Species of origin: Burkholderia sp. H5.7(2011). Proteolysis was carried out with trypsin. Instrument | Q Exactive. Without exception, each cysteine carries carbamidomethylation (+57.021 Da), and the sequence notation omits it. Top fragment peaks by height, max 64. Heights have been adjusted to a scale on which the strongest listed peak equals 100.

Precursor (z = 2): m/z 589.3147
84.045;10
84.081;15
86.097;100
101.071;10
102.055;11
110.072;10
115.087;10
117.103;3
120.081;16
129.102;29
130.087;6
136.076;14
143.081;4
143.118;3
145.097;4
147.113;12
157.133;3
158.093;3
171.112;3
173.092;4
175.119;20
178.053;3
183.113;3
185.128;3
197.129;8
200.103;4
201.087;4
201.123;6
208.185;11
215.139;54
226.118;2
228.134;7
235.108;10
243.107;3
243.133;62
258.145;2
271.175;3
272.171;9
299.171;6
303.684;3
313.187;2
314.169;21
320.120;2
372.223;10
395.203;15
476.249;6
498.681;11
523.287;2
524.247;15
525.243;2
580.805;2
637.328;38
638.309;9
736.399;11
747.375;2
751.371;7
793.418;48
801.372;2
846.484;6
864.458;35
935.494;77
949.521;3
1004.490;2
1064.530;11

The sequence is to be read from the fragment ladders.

At charge 2+, a precursor m/z of 589.3147 gives a neutral mass of 1176.615 Da.

From a start of water plus a proton (19.018), the y ions read from the C-terminal end:
y1 175.119: +156.101 = R
y3 395.203: +220.084 = possibly G + Y (order not shown)
y4 524.247: +129.044 = E
y5 637.328: +113.081 = L/I
y6 736.399: +99.071 = V
y7 793.418: +57.019 = G
y8 864.458: +71.040 = A
y9 935.494: +71.036 = A
y10 1064.530: +129.036 = E
End of the y ladder to MH+: 113.09 = L/I

Here is the b series, read from the N-terminus and starting from a proton (1.007):
b2 243.133: +242.126 = possibly E + L/I, or K + N (order not shown)
b3 314.169: +71.036 = A

These steps get as far as LEAAGVLE(220.084 Da)R, leaving the gaps open. Each L may be isoleucine.

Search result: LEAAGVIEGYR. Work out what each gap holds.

- GY: calculated 220.085, observed 220.084
Calculated mass 1176.614 Da; observed 1176.615 Da.

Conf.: very high
Fragment ions: 84.045: imm E-H2O; 86.097: imm L/I; 102.055: imm E; 115.087: int(AA-CO); 136.076: imm Y; 143.081: int(AA); 158.093: y1-NH3; 173.092: int(EA-CO); 175.119: y1; 200.103: int(AAG); 201.087: int(EA); 215.139: a2; 228.134: int(AGV); 243.133: b2; 299.171: int(AAGV); 314.169: b3; 395.203: y3; 523.287: b6-H2O; 524.247: y4; 580.805: parent-NH3 2+; 637.328: y5; 736.399: y6; 793.418: y7; 864.458: y8; 935.494: y9; 1064.530: y10